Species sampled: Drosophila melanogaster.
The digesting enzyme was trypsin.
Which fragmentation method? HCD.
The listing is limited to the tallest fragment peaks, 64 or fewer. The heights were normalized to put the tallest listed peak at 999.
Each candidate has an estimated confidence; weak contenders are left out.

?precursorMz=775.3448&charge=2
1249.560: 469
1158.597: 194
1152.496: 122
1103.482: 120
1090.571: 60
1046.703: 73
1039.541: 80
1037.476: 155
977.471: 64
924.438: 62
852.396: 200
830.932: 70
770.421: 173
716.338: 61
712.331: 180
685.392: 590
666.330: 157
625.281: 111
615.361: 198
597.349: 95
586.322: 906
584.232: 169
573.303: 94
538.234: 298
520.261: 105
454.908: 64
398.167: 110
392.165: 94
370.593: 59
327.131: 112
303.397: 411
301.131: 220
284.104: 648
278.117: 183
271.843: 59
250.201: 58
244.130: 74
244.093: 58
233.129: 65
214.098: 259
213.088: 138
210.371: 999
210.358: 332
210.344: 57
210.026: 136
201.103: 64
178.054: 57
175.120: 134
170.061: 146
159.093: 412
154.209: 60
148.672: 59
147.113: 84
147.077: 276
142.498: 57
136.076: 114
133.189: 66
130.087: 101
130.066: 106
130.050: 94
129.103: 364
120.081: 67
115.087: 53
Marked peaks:
130.050,y1-NH3
136.076,Y immonium
147.077,y1
159.093,W immonium
278.117,y2
284.104,b2-NH3
301.131,b2
327.131,int NPD
392.165,int PYM
398.167,int PDNA
520.261,int KPYM
538.234,y4
584.232,int PDNAGE
625.281,y11 2+
666.330,y5
852.396,y7
1037.476,y9
1152.496,y10
1249.560,y11
Peptide matches: {"WNPDNAGEKPYMQ": 0.99}
PTMs: none; Calculated mass: 1548.6667 Da; Explained intensity: 36%; Bond coverage: 8 of 12; Protein's organism: Drosophila melanogaster